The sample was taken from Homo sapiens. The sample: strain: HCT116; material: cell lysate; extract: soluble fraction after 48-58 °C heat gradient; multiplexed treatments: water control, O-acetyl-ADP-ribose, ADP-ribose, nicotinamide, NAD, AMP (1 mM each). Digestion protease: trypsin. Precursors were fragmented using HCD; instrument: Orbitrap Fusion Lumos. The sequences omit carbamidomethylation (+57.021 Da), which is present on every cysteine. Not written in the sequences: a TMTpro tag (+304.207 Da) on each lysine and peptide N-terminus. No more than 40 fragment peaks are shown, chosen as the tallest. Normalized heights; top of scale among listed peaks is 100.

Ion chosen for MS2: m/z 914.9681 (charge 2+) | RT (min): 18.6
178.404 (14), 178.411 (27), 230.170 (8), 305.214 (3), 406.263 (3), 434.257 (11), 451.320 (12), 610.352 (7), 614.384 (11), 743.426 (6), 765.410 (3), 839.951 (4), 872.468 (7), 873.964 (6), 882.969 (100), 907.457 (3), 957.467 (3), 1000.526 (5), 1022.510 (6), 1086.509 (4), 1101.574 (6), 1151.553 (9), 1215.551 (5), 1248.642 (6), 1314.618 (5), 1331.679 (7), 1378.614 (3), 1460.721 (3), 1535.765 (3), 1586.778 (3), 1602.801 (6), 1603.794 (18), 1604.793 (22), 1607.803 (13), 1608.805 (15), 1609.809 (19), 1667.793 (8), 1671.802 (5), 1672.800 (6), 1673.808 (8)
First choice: EM(ox)FTQEEYK, 99%
PTMs: oxidation on M2 | Formula: C69[13C]14H127N13[15N]4O26S | Theoretical neutral mass: 1827.9210 Da | Intensity explained: 53% | Bonds covered: 8 of 8 | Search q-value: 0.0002 | From protein: UPF0489 protein C5orf22 (C5orf22, Q49AR2) | Residues: 265-273
Assigned peaks:
- 305.21: cleaved tag
- 406.26: a1
- 434.26: b1
- 451.32: y1
- 614.38: y2
- 743.43: y3
- 765.41: b4-CH4SO
- 872.47: y4
- 882.97: prec-CH4SO++
- 957.47: b5
- 1000.53: y5
- 1022.51: b6-CH4SO
- 1086.51: b6
- 1101.57: y6
- 1151.55: b7-CH4SO
- 1215.55: b7
- 1248.64: y7
- 1314.62: b8-CH4SO
- 1331.68: y8-CH4SO
- 1378.61: b8